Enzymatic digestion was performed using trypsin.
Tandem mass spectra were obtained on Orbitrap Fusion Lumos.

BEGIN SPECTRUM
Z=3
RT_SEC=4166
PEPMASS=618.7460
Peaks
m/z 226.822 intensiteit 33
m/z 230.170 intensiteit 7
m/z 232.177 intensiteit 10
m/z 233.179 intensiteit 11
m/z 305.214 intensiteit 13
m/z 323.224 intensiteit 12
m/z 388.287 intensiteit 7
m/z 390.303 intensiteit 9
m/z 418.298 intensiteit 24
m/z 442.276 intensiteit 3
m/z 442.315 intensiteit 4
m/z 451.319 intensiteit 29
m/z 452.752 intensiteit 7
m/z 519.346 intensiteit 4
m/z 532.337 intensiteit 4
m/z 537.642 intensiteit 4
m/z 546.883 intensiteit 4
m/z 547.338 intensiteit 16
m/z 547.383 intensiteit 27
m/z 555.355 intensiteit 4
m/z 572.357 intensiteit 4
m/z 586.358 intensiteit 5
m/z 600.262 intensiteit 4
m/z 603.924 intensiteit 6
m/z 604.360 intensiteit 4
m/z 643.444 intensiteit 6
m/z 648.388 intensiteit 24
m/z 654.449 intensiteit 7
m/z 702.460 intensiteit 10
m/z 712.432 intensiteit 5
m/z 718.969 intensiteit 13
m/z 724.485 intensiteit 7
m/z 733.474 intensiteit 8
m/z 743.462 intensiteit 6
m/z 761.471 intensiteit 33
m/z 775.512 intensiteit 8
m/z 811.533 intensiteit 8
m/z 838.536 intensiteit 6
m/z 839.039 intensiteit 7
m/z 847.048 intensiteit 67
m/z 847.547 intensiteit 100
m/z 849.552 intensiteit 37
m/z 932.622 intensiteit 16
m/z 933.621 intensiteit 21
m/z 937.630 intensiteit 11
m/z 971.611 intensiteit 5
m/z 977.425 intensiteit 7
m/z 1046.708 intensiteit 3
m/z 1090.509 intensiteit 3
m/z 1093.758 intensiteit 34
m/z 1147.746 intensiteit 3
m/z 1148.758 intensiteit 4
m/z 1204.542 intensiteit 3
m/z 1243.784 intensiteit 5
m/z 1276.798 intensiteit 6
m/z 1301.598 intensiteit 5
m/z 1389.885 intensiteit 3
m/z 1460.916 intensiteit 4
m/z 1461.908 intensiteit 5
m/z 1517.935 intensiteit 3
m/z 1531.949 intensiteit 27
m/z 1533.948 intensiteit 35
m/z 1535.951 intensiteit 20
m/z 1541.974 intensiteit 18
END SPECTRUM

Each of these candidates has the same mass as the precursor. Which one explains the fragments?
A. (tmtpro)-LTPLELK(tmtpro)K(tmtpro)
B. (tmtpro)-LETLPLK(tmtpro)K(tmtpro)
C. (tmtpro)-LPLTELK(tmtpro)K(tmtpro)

Candidate B, (tmtpro)-LETLPLK(tmtpro)K(tmtpro). Counting the matched b and y ions gives 7 for A, 13 for B and 6 for C.

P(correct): 99%
Fragment matches:
y1 451.319
y2++ 442.315
y4 1093.758
y4++ 547.383
y5++ 603.924
y6++ 654.449
y7++ 718.969
b1 418.298
b2 547.338
b3 648.388
b4 761.471
b6 971.611
b7++ 702.460
b4-H2O 743.462
a1 390.303
a2 519.346
a4 733.474
PLK(tmtpro) internal 643.444
intact tag 305.214